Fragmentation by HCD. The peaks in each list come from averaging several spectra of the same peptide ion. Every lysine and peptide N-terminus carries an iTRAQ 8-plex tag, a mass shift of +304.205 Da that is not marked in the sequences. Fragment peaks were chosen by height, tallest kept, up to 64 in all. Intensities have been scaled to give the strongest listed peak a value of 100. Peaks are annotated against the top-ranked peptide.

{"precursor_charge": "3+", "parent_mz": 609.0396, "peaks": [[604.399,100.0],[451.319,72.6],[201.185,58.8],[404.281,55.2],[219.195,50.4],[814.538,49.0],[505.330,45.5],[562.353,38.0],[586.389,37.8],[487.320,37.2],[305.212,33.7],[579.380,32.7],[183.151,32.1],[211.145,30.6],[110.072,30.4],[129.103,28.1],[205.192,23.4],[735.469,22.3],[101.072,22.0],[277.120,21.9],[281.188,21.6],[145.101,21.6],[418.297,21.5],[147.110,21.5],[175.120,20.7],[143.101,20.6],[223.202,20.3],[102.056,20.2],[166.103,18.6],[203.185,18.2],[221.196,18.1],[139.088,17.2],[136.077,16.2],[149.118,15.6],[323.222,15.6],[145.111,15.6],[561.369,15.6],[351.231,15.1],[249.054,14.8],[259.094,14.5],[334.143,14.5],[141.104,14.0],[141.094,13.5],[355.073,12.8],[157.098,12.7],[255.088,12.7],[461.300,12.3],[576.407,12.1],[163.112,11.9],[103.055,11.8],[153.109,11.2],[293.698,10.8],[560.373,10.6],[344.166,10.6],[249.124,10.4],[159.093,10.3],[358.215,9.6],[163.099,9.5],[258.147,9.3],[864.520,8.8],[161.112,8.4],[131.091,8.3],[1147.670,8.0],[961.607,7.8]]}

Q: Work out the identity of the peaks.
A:
451.319	y1 +K
579.380	y2 +Q
735.469	y4 +GV
864.520	y5 +E
404.281	b1 +V
505.330	b2 +T
604.399	b3 +V
814.538	b5 +PL
961.607	b6 +F
1147.670	b8 +EG
561.369	y2-18
562.353	y2-17
487.320	b2-18
586.389	b3-18
576.407	a3
334.143	internal FEG
358.215	internal PLF
101.072	immonium Q
102.056	immonium E
305.212	tag ion

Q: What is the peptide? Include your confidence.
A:
  VTVPLFEGVQK - near certain, 99%